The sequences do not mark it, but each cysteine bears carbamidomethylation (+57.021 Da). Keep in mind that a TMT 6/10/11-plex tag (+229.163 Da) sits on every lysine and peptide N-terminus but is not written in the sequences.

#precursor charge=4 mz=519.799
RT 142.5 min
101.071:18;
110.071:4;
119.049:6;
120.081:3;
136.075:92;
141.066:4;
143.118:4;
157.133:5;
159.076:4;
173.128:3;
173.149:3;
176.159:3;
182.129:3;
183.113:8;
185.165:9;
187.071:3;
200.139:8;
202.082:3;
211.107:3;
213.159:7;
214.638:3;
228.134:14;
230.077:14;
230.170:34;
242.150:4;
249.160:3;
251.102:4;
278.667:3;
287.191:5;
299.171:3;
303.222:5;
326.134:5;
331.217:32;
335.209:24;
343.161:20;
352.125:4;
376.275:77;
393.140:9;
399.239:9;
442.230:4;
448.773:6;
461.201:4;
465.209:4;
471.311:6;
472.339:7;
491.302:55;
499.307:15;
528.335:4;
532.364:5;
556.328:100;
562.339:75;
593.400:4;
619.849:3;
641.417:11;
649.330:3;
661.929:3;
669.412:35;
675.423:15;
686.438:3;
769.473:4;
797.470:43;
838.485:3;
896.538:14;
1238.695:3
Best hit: TPAGLQVLNDYLADK (0.99)
Molecular formula: C88[13C]8H156N20[15N]2O28; Bond coverage: 11 of 14; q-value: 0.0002
Fragment matches:
376.275  y1+
491.302  y2+
562.339  y3+
675.423  y4+
838.485  y5+
331.217  b1+
499.307  b3+
556.328  b4+
669.412  b5+
797.470  b6+
896.538  b7+
1238.695  b10+
303.222  a1+
471.311  a3+
528.335  a4+
641.417  a5+
769.473  a6+
159.076  internal AD-CO
185.165  internal VL-CO
187.071  internal AD
200.139  internal QV-CO
202.082  internal ND-CO
213.159  internal VL
228.134  internal QV
230.077  internal ND
242.150  internal LQ
299.171  internal GLQ
343.161  internal LND
393.140  internal NDY
442.230  internal VLND
101.071  immonium Q
136.075  immonium Y
230.170  cleaved tag

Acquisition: The sample is from Mus musculus. Sample details: material: primary lung fibroblasts; tmt channels: control, hypoosmotic, hyperosmotic, low temperature, high temperature (duplicates) mixed in one run. Protease: trypsin. The instrument in this experiment was Q Exactive; ions were fragmented by HCD.